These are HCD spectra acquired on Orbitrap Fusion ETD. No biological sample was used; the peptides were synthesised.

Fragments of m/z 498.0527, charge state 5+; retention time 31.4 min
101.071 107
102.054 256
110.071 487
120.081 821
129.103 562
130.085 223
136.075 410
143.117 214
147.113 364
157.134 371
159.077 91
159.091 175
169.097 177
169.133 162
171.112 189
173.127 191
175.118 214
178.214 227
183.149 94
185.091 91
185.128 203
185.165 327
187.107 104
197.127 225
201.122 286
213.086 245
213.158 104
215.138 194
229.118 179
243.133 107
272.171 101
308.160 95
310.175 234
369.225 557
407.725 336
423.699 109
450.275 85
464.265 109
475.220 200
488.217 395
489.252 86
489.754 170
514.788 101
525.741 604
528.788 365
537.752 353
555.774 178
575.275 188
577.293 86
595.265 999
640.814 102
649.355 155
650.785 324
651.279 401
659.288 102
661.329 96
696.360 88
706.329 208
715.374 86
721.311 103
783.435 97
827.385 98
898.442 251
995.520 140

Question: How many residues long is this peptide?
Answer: Residues: 20.

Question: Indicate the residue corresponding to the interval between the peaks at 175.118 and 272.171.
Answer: That is a gap of 97.053, so it matches proline (P) (residue mass 97.053).

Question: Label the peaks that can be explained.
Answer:
  595.265 y(9)^2
  651.279 y(10)-NH3^2 13C
  488.217 y(7)^2
  528.788 b(9)^2
  537.752 y(8)^2
  407.725 b(7)^2
  650.785 y(10)-NH3^2
  102.054 immonium E
  175.118 y(1)
  649.355 b(11)^2
  423.699 y(6)^2
  464.265 b(8)^2
  101.071 immonium Q
  659.288 y(10)^2
  272.171 y(2)
  715.374 b(6)

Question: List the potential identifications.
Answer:
  RDSKVEVIELQDVEC(cam)EERPR (confidence 99%)

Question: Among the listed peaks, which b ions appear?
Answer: b6, b7, b8, b9 and b11.

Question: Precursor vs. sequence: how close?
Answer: +1.6 ppm, based on a calculated m/z of 498.0519.

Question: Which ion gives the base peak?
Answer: The ion at m/z 595.265 is y(9)^2, corresponding to the last 9 residues (DVECEERPR), charge 2+.

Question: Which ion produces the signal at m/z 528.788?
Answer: m/z 528.788 is assigned as b(9)^2, that is, the first 9 residues (RDSKVEVIE), charge 2+.